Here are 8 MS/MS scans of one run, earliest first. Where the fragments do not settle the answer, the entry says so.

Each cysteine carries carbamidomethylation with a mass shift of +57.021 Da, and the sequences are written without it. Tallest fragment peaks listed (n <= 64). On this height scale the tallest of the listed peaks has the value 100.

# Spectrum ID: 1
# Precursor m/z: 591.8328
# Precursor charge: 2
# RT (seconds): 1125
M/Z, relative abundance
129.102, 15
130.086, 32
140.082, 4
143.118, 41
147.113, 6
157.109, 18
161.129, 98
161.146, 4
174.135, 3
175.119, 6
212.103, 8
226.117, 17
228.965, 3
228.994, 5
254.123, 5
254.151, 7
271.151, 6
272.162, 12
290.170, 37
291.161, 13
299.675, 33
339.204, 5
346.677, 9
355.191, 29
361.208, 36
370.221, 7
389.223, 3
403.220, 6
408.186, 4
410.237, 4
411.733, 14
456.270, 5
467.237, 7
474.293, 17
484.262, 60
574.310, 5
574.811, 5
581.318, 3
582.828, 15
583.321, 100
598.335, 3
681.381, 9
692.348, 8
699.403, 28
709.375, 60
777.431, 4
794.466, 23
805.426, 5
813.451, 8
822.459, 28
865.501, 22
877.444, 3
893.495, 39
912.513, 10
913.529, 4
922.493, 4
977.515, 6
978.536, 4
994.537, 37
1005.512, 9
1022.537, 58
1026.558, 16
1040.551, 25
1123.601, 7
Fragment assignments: 161.129 is y1 +K[Methyl] | 290.170 is y2 +E | 361.208 is y3 +A | 474.293 is y4 +L | 699.403 is y6 +PQ | 813.451 is y7 +N | 912.513 is y8 +V | 1026.558 is y9 +N | 271.151 is b2 +RN | 370.221 is b3 +V | 484.262 is b4 +N | 581.318 is b5 +P | 291.161 is b5 2+ | 709.375 is b6 +Q | 355.191 is b6 2+ | 822.459 is b7 +L | 411.733 is b7 2+ | 893.495 is b8 +A | 1022.537 is b9 +E | 143.118 is y1-H2O | 272.162 is y2-H2O | 254.123 is b2-NH3 | 467.237 is b4-NH3 | 692.348 is b6-NH3 | 346.677 is b6-NH3 2+ | 805.426 is b7-NH3 | 403.220 is b7-NH3 2+ | 1005.512 is b9-NH3 | 456.270 is a4 | 681.381 is a6 | 794.466 is a7 | 865.501 is a8 | 994.537 is a9 | 582.828 is p-H2O 2+ | 583.321 is p-NH3 2+ | 212.103 is int. NP | 226.117 is int. PQ | 339.204 is int. PQL | 410.237 is int. PQLA
First choice: RNVNPQLAEK[Methyl] (confidence 90%)

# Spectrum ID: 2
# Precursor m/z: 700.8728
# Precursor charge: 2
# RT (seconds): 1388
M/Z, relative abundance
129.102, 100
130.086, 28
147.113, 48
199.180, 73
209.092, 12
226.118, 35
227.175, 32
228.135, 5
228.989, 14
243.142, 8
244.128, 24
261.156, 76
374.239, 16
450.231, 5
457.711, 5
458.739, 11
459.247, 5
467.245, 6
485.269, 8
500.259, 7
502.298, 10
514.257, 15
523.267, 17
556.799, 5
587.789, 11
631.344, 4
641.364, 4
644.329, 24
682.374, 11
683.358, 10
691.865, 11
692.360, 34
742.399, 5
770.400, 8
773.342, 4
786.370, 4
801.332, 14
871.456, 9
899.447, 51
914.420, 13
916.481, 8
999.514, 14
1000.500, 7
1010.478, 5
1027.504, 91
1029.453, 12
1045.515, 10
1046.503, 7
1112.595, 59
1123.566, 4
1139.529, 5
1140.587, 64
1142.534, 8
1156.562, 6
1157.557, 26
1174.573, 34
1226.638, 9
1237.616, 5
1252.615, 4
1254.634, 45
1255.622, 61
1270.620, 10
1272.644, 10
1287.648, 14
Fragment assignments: no ion series assigned
First choice: unknown

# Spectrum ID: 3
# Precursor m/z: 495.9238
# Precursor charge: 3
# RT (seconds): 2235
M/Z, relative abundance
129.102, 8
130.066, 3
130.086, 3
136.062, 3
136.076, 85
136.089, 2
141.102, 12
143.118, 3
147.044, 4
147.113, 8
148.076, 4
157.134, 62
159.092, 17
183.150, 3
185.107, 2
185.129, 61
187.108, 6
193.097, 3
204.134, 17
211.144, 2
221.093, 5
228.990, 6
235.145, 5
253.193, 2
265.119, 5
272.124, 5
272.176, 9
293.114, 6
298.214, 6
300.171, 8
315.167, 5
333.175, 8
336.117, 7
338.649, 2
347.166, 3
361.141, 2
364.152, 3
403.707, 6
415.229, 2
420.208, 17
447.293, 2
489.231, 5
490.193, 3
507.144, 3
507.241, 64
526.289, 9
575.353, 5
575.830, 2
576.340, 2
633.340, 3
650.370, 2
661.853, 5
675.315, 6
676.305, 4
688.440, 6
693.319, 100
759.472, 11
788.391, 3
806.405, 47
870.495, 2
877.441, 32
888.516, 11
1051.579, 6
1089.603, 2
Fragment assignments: 147.113 is y1 +K | 447.293 is y4 +K[Methyl]AS | 575.353 is y5 +Q | 688.440 is y6 +L | 759.472 is y7 +A | 888.516 is y8 +E | 1051.579 is y9 +Y | 526.289 is y9 2+ | 575.830 is y10 2+ +V | 633.340 is y11 2+ +D | 661.853 is y12 2+ +G | 221.093 is b2 +YG | 336.117 is b3 +D | 129.102 is y1-H2O | 130.086 is y1-NH3 | 193.097 is a2 | 272.124 is int. GDV | 364.152 is int. YEA | 136.076 is Imm-Y
First choice: YGDVYEALQK[Methyl]ASK (confidence 70%)

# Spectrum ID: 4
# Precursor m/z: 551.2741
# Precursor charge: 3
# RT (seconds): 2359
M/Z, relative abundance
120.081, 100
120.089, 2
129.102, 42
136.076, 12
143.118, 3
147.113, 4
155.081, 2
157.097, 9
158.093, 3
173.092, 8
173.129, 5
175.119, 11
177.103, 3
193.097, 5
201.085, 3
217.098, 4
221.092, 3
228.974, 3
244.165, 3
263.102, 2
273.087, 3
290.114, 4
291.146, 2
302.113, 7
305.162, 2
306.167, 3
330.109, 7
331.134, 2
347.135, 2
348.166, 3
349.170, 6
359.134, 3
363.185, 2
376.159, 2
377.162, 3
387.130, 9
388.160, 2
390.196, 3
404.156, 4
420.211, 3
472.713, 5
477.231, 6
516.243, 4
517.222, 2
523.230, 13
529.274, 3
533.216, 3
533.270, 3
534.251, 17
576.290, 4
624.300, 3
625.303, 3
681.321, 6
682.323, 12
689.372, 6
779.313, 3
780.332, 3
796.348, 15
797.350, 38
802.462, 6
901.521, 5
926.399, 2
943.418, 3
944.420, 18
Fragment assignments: 175.119 is y1 +R | 576.290 is y4 +THY | 689.372 is y5 +I | 802.462 is y6 +I | 901.521 is y7 +V | 201.085 is b2 +AE | 158.093 is y1-NH3 | 173.092 is a2 | 136.076 is Imm-Y
First choice: AEN[Deamidated]NTGYVIITHYR (confidence 30%); AENN[Deamidated]TGYVIITHYR (confidence 30%)

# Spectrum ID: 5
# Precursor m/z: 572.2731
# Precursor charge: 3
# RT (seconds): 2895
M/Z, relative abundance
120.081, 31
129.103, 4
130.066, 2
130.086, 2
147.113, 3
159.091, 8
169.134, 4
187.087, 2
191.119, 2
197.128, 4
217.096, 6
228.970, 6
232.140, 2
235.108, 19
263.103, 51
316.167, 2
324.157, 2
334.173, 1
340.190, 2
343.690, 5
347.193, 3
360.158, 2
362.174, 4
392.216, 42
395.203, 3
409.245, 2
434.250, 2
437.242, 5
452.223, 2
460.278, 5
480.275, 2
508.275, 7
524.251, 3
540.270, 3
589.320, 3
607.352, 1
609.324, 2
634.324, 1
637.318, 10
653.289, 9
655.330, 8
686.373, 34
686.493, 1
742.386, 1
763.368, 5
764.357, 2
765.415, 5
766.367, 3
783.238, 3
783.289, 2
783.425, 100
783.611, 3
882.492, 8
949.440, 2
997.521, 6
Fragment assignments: 232.140 is y2 +GR | 395.203 is y3 +Y | 524.251 is y4 +E | 653.289 is y5 +E | 766.367 is y6 +I | 634.324 is b6 | 763.368 is b7 +E | 949.440 is b8 +W | 120.081 is Imm-F | 159.091 is Imm-W
First choice: SGK[Methyl]FAEEWIEEYGR (confidence 25%); SGKFAE[Methyl]EWIEEYGR (confidence 10%)

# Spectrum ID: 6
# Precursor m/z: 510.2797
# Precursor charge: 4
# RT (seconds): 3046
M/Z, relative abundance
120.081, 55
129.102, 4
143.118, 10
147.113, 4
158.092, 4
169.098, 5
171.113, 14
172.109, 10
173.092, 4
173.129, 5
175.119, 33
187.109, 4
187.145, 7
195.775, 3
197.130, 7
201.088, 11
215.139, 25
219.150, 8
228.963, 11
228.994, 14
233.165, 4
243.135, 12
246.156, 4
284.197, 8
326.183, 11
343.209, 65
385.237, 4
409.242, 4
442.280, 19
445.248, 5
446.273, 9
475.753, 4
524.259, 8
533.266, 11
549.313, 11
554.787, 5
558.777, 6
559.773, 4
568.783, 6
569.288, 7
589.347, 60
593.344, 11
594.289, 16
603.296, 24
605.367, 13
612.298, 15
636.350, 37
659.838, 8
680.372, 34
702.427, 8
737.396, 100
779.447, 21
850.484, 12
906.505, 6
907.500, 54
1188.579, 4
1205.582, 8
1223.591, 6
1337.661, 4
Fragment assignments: 175.119 is y1 +R | 246.156 is y2 +A | 343.209 is y3 +P | 172.109 is y3 2+ | 442.280 is y4 +V | 589.347 is y5 +F | 702.427 is y6 +I | 201.088 is b2 +EA | 475.753 is b8 2+ | 533.266 is b9 2+ +D | 568.783 is b10 2+ +A | 1223.591 is b11 +S | 612.298 is b11 2+ | 158.092 is y1-NH3 | 326.183 is y3-NH3 | 524.259 is b9-H2O 2+ | 559.773 is b10-H2O 2+ | 1205.582 is b11-H2O | 603.296 is b11-H2O 2+ | 659.838 is b12-H2O 2+ | 173.092 is a2 | 143.118 is int. AV-CO | 169.098 is int. PA | 171.113 is int. AV | 197.130 is int. VP | 215.139 is int. EI-CO | 243.135 is int. EI | 120.081 is Imm-F | 569.288 is b10 2+ 13C
First choice: EAVK[Methyl]EHEIDASIIFVPAR (confidence 50%); EAVKE[Methyl]HEIDASIIFVPAR (confidence 15%); EAVKEHE[Methyl]IDASIIFVPAR (confidence 15%)

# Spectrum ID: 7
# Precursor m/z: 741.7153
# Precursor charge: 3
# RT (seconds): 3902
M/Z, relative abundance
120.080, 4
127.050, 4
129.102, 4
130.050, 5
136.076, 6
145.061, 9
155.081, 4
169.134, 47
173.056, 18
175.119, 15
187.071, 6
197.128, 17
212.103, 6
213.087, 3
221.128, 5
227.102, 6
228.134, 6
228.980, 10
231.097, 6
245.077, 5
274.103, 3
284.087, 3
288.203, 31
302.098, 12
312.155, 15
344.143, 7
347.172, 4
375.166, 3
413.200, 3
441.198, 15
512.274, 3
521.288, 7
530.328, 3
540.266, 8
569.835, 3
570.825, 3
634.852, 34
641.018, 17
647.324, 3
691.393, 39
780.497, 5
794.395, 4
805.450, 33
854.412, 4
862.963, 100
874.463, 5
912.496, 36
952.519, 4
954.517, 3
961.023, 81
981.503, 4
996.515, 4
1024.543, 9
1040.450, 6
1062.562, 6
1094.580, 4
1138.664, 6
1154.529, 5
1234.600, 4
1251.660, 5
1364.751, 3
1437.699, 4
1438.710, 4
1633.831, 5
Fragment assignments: 175.119 is y1 +R | 288.203 is y2 +I | 530.328 is y4 +LE | 521.288 is y8 2+ | 570.825 is y9 2+ +V | 634.852 is y11 2+ +GA | 691.393 is y12 2+ +I | 805.450 is y14 2+ +EV | 862.963 is y15 2+ +D | 912.496 is y16 2+ +V | 961.023 is y17 2+ +P | 641.018 is y17 3+ | 173.056 is b2 +N[Deamidated]G | 302.098 is b3 +E | 1024.543 is y8-NH3 | 1251.660 is y11-NH3 | 1364.751 is y12-NH3 | 284.087 is b3-H2O | 145.061 is a2 | 274.103 is a3 | 169.134 is int. PV-CO | 187.071 is int. GE | 197.128 is int. PV | 227.102 is int. EP | 228.134 is int. GAV | 245.077 is int. DE | 312.155 is int. PVD | 344.143 is int. VDE | 441.198 is int. EPVD | 540.266 is int. PVDEV
First choice: N[Deamidated]GEPVDEVIGAVPREELEIR at M+1 (confidence 90%)

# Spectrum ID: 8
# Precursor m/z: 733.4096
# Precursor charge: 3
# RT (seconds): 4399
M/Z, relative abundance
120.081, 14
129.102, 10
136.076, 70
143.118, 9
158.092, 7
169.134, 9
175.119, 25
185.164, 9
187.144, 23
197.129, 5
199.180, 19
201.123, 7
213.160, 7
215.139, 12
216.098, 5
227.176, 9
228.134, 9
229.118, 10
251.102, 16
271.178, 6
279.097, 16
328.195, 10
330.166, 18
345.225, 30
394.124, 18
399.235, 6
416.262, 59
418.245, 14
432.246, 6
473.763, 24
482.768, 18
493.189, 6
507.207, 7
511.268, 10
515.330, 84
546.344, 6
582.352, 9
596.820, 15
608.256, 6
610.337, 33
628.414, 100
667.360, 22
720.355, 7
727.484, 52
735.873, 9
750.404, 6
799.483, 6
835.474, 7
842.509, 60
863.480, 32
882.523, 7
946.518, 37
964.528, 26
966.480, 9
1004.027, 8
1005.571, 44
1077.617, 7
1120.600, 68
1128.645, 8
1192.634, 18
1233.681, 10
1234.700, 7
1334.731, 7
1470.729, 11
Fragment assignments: 175.119 is y1 +R | 345.225 is y3 +GL | 416.262 is y4 +A | 515.330 is y5 +V | 628.414 is y6 +L | 727.484 is y7 +V | 842.509 is y8 +D | 1005.571 is y9 +Y | 1120.600 is y10 +D | 1233.681 is y11 +I | 1334.731 is y12 +T | 227.176 is b2 +LL | 511.268 is b4 +M[Oxidation]H | 610.337 is b5 +V | 667.360 is b6 +G | 863.480 is b8 +PV | 432.246 is b8 2+ | 964.528 is b9 +T | 482.768 is b9 2+ | 1077.617 is b10 +I | 1192.634 is b11 +D | 596.820 is b11 2+ | 1470.729 is b13 +YD | 735.873 is b13 2+ | 158.092 is y1-NH3 | 271.178 is y2-NH3 | 328.195 is y3-NH3 | 399.235 is y4-NH3 | 546.344 is b5-CH4SO | 799.483 is b8-CH4SO | 946.518 is b9-H2O | 473.763 is b9-H2O 2+ | 1128.645 is b11-CH4SO | 199.180 is a2 | 169.134 is int. PV-CO | 185.164 is int. VL-CO | 187.144 is int. TI-CO | 197.129 is int. PV | 201.123 is int. VT | 213.160 is int. VL | 215.139 is int. TI | 228.134 is int. VAG | 229.118 is int. ID | 251.102 is int. DY-CO | 279.097 is int. DY | 330.166 is int. TID | 394.124 is int. DYD | 507.207 is int. IDYD | 136.076 is Imm-Y
First choice: LLM[Oxidation]HVGPVTIDYDVLVAGLR at M+1 (confidence 90%); LLMH[Oxidation]VGPVTIDYDVLVAGLR at M+1 (confidence 5%)

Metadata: Experimental condition: organism: Metallosphaera javensis; material: whole cells; treatment: none (host monoculture). Cleavage enzyme: trypsin. The spectra come from Orbitrap Exploris 480, and fragmentation was by HCD.